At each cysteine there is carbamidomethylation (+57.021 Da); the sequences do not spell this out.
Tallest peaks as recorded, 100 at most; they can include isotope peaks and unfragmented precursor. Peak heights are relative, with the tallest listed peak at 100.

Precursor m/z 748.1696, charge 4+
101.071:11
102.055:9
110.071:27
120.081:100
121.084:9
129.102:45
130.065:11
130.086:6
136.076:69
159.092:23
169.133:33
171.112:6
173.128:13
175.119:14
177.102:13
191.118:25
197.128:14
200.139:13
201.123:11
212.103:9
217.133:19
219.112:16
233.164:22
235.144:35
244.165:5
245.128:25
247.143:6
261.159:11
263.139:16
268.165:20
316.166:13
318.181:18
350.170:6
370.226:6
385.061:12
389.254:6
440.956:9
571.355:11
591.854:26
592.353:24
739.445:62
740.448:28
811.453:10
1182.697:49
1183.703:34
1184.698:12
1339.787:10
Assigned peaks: 175.119 y1, 739.445 y7, 370.226 y7²⁺, 1182.697 y11, 591.854 y11²⁺, 263.139 b2, 350.170 b3, 245.128 b2-H2O, 235.144 a2, 169.133 internal PV-CO, 171.112 internal VA, 173.128 internal SL-CO, 191.118 internal FA-CO, 197.128 internal PV, 200.139 internal AK, 201.123 internal SL, 219.112 internal FA, 233.164 internal FL-CO, 247.143 internal VF, 261.159 internal FL, 268.165 internal PVA, 316.166 internal PFA, 318.181 internal AVF, 101.071 Imm-Q, 102.055 Imm-E, 120.081 Imm-F, 136.076 Imm-Y, 121.084 Imm-F+i, 592.353 y11²⁺+i, 740.448 y7+i, 1183.703 y11+i, 1184.698 y11+2i
Proposed peptide: YVSLEGFTQPVAVFLGVPFAKPPLGSLR [tentative, 60%] / something else [tentative, 40%]

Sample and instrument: The sample was sourced from Rattus norvegicus. Conditions of this sample: method: nanoLC-MS/MS, data-dependent acquisition, label-free. Proteolysis was carried out with trypsin.